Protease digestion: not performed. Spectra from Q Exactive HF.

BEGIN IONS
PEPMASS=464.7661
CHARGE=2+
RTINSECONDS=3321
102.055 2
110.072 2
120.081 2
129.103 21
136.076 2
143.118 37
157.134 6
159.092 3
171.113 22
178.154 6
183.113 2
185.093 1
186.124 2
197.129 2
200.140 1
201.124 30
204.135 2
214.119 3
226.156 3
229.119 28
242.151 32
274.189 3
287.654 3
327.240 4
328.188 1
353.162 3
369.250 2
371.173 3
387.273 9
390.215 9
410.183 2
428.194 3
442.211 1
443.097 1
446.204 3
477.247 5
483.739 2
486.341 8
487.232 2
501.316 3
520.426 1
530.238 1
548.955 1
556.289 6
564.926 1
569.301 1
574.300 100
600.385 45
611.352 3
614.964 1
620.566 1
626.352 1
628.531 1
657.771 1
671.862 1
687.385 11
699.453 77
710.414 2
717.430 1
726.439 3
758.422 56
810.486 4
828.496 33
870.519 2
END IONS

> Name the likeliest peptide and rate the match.
AVAIPSWGK
Confidence: confident

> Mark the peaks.
129.103 (y1-H2O) | 143.118 (a2) | 159.092 (immonium W) | 171.113 (b2) | 185.093 (int. PS) | 186.124 (y2-H2O) | 204.135 (y2) | 242.151 (b3) | 287.654 (y5++) | 353.162 (int. PSW-H2O) | 371.173 (int. PSW) | 390.215 (y3) | 428.194 (int. PSWG) | 477.247 (y4) | 556.289 (y5-H2O) | 574.300 (y5) | 687.385 (y6) | 758.422 (y7)
Looks chimeric with: VEVNVIRV, 2+, precursor 464.28. Ions: 229.119 (b2) | 274.189 (y2) | 328.188 (b3) | 387.273 (y3) | 486.341 (y4) | 600.385 (y5) | 699.453 (y6) | 810.486 (b7) | 828.496 (y7)